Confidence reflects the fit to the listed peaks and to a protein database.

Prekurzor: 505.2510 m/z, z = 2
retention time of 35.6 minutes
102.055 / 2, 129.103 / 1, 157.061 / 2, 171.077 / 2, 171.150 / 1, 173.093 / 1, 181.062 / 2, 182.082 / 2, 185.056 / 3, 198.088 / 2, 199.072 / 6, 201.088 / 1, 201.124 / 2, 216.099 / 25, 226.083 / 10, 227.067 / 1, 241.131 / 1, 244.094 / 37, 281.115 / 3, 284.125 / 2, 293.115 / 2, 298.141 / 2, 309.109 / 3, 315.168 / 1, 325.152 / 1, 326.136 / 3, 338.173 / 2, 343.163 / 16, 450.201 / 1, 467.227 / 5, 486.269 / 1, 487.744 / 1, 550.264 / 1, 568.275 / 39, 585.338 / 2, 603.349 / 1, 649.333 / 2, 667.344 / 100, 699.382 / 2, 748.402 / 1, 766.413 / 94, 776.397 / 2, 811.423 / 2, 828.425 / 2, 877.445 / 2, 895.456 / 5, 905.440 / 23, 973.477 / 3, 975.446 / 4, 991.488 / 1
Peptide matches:
#1 NEVVTREY: 99%
Chemical formula: C43H68N12O16 | Calculated mass: 1008.4876 Da | Precursor error: -0.2 ppm | Share of listed intensity explained: 83% | Backbone bonds with an ion: 7 of 7
Ions assigned: imm E at 102.06, y1 at 182.08, internal VT at 201.12, a2 at 216.10, b2-H2O at 226.08, b2-NH3 at 227.07, b2 at 244.09, y2-H2O at 293.12, a3 at 315.17, b3-H2O at 325.15, b3-NH3 at 326.14, b3 at 343.16, y3-NH3 at 450.20, y3 at 467.23, internal VTRE at 486.27, y4-H2O at 550.26, y4 at 568.28, y5-H2O at 649.33, y5 at 667.34, b6 at 699.38, y6-H2O at 748.40, y6 at 766.41, b7 at 828.43, y7-H2O at 877.45, y7 at 895.46

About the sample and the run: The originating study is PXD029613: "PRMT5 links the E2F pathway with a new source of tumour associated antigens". Sampled organism(s): Homo sapiens. Immunopeptidomics of HLA class I peptides from HCT116 colon cancer cells treated with the PRMT5 inhibitor T1-44 or DMSO vehicle. The aim is to find retained-intron-derived peptides presented on MHC class I after PRMT5 inhibition. Sample details: strain: HCT116; material: colon cancer cells. Prep note: protease digestion skipped. Recorded on Orbitrap Fusion Lumos.